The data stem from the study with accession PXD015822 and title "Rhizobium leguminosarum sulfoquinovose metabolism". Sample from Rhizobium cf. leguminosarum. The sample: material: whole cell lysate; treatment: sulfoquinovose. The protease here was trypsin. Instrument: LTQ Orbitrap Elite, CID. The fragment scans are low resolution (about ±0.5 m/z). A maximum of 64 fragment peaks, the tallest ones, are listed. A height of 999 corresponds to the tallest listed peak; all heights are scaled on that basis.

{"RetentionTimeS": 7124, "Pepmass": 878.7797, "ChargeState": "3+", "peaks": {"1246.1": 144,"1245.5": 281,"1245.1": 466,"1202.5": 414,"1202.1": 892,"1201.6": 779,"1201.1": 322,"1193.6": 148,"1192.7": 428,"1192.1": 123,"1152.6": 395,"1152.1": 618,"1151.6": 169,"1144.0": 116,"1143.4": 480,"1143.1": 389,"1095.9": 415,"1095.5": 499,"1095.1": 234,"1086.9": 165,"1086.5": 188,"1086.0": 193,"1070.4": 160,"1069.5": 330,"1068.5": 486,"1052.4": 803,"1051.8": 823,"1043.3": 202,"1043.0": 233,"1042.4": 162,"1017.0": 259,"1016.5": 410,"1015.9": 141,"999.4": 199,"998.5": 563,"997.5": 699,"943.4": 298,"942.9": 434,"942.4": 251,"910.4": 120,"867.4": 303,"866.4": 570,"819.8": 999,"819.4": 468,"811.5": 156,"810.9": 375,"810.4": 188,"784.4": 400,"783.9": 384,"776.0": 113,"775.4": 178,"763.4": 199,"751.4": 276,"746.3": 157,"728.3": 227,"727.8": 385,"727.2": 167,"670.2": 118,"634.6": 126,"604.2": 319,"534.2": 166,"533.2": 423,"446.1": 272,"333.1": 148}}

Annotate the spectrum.
819.8 b15 2+
1051.8 b19 2+
997.5 y9
866.4 y8
998.5 y9 iso1
1095.5 b20 2+
1068.5 y10
1245.1 b23 2+
942.9 b17 2+
533.2 y5
727.8 b13 2+
783.9 b14 2+
1069.5 y10 iso1
1201.1 b22 2+
604.2 y6
867.4 y8 iso1
751.4 y7
446.1 y4
1086.0 b20-H2O 2+
810.4 b15-H2O 2+
1151.6 b21 2+
534.2 y5 iso1
1042.4 b19-H2O 2+
333.1 y3
1015.9 b18 2+
634.6 b11 2+
1192.1 b22-H2O 2+
910.4 b8
670.2 b12 2+

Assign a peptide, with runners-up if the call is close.
  FTLNHPEAPFLADLAMDFASIVSK: confident, 99%

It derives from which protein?
Peptide ABC transporter substrate-binding protein (A4U53_34035, A0A179BC53, Rhizobium leguminosarum), residues 161 to 184; number of other genes with the same peptide: 10.

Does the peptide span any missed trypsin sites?
Missed cleavages: none.

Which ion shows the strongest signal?
The ion at m/z 819.8 is b15 2+, corresponding to the first 15 residues (FTLNHPEAPFLADLA), charge 2+.

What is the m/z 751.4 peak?
m/z 751.4 = y7; the last 7 residues (FASIVSK), charge 1+.